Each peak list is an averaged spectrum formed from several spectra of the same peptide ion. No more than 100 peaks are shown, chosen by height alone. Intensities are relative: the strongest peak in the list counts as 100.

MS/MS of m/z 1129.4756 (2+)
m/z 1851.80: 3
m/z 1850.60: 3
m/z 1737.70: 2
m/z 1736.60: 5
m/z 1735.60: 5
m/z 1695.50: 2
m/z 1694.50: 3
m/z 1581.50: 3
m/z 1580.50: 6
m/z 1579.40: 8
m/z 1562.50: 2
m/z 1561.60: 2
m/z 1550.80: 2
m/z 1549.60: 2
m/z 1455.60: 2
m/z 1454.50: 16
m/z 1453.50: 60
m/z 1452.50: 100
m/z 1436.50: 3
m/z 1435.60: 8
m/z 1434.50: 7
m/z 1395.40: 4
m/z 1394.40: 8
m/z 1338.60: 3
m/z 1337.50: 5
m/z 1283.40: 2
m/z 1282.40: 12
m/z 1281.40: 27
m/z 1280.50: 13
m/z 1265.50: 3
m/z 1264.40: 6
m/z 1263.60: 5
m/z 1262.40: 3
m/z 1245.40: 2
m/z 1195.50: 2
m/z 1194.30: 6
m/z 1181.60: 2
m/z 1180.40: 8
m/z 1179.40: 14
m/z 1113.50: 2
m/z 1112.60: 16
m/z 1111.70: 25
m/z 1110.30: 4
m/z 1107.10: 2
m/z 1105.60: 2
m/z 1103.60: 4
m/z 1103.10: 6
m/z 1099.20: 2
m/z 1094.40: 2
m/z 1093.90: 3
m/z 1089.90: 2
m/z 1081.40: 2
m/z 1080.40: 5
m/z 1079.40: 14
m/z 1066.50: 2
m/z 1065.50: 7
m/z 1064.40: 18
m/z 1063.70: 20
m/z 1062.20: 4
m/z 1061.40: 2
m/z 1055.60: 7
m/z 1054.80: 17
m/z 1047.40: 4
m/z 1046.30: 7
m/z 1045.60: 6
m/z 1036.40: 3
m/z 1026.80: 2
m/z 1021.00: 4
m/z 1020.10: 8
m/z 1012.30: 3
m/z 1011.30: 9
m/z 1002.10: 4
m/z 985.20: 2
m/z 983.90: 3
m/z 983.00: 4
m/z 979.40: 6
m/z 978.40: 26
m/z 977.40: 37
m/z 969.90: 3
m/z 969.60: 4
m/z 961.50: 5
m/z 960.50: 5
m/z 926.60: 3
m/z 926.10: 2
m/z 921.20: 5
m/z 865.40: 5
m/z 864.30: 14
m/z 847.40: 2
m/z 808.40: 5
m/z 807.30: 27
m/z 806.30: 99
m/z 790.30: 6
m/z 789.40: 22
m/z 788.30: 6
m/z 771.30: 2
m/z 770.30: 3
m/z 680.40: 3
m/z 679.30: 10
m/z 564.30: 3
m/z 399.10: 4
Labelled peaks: [(806.30, "y8+"), (921.20, "y9+"), (1079.40, "y11+"), (1194.30, "y12+"), (1281.40, "y13+"), (1394.40, "y14+"), (1579.40, "y16+"), (1694.50, "y17+"), (1093.90, "y21++"), (564.30, "b5+"), (679.30, "b6+"), (864.30, "b8+"), (977.40, "b9+"), (1064.40, "b10+"), (1179.40, "b11+"), (1280.50, "b12+"), (1337.50, "b13+"), (1452.50, "b14+"), (1549.60, "b15+"), (1735.60, "b17+"), (1850.60, "b18+"), (1020.10, "b20++"), (1063.70, "b21++"), (788.30, "y8-H2O+"), (789.40, "y8-NH3+"), (1061.40, "y11-H2O+"), (1264.40, "y13-NH3+"), (1561.60, "y16-H2O+"), (1562.50, "y16-NH3+"), (847.40, "b8-NH3+"), (1046.30, "b10-H2O+"), (1262.40, "b12-H2O+"), (1434.50, "b14-H2O+"), (1435.60, "b14-NH3+"), (1036.40, "a10+"), (680.40, "b6+ isotope"), (790.30, "y8-NH3+ isotope"), (807.30, "y8+ isotope"), (865.40, "b8+ isotope"), (1065.50, "b10+ isotope"), (1080.40, "y11+ isotope"), (1180.40, "b11+ isotope"), (1195.50, "y12+ isotope"), (1265.50, "y13-NH3+ isotope"), (1282.40, "y13+ isotope"), (1338.60, "b13+ isotope"), (1395.40, "y14+ isotope"), (1436.50, "b14-NH3+ isotope"), (1453.50, "b14+ isotope"), (1580.50, "y16+ isotope"), (1695.50, "y17+ isotope"), (1736.60, "b17+ isotope")]
Best hit: AHNLQDGQISDTGDPGEDSTSN
Chance of being right: 99%
Chemical formula: C88H136N28O42
Share of listed intensity explained: 72%
Bond coverage: 15 of 21
Stretches of unproven order: H2-Q5, G7-Q8, G16-E17, S19-T20

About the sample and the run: Taxonomy: Rattus norvegicus. MS2 fragmentation method: CID. Low-resolution MS/MS; allow 0.5 m/z on fragment masses.